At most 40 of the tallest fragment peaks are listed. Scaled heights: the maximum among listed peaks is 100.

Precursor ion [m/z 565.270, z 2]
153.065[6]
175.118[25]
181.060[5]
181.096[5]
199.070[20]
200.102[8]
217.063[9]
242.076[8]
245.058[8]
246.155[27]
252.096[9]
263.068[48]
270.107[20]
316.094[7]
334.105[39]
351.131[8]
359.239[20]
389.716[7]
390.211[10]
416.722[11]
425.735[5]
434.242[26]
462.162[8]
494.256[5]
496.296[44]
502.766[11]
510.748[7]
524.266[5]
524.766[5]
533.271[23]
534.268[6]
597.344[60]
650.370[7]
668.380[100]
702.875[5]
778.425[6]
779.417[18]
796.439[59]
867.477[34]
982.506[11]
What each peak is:
175.12: y1+
246.16: y2+
359.24: y3+
496.30: y4+
597.34: y5+
668.38: y6+
796.44: y7+
867.48: y8+
434.24: y8++
982.51: y9+
263.07: b2+
334.11: b3+
462.16: b4+
650.37: y6-H2O+
778.43: y7-H2O+
779.42: y7-NH3+
389.72: y7-H2O++
390.21: y7-NH3++
199.07: b2-CH4SO+
245.06: b2-H2O+
270.11: b3-CH4SO+
316.09: b3-H2O+
533.27: p-CH4SO++
200.10: int(AQ)
Candidates, best first:
#1 M[Oxidation]DAQATHLAR [confident]
Theoretical neutral mass: 1128.5346 Da | Cleavages seen: 9 of 9 | Protein's organism: Homo sapiens | Neutral mass: 1128.525 Da | Residues whose order the peaks leave open: none

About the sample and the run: Material from Homo sapiens was analysed. How were the ions fragmented? By HCD.